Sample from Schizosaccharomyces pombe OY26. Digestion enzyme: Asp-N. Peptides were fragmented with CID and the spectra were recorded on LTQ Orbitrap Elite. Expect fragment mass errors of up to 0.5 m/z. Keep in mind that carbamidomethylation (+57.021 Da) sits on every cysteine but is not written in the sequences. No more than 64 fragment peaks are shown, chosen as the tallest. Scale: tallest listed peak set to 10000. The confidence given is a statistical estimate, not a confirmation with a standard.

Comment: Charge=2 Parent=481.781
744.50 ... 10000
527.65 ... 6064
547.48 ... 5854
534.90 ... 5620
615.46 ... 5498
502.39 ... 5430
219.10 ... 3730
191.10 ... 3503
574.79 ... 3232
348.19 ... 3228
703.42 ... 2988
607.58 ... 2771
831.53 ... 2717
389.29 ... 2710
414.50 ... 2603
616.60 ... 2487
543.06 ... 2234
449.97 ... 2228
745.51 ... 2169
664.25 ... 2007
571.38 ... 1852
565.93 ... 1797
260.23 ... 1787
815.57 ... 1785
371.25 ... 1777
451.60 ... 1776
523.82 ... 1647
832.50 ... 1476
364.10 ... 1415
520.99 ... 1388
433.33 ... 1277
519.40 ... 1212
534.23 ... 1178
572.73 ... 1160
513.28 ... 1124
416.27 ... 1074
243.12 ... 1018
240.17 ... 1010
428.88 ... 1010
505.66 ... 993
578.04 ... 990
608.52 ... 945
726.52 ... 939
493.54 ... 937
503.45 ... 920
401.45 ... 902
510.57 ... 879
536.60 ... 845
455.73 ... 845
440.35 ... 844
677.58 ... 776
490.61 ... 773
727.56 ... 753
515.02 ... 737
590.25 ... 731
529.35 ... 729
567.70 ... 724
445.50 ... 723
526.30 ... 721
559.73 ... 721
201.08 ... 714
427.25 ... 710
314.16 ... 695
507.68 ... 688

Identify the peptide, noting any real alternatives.
FAELIEKI (high)

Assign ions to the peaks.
{"y2": 260.23, "y3": 389.29, "y4": 502.39, "y5": 615.46, "y6": 744.50, "y7": 815.57, "b2": 219.10, "b3": 348.19, "b6": 703.42, "b7": 831.53, "y3-H2O": 371.25, "y6-H2O": 726.52, "b2-H2O": 201.08, "a2": 191.10, "a4": 433.33, "y4 iso1": 503.45, "y5 iso1": 616.60, "y6 iso1": 745.51, "b7 iso1": 832.50}

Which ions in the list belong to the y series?
y2, y3, y4, y5, y6 and y7.

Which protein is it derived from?
Elongation factor 1-alpha-A (tef101, P0CT53), residues 370 to 377; the same sequence is also encoded elsewhere (other genes: 1).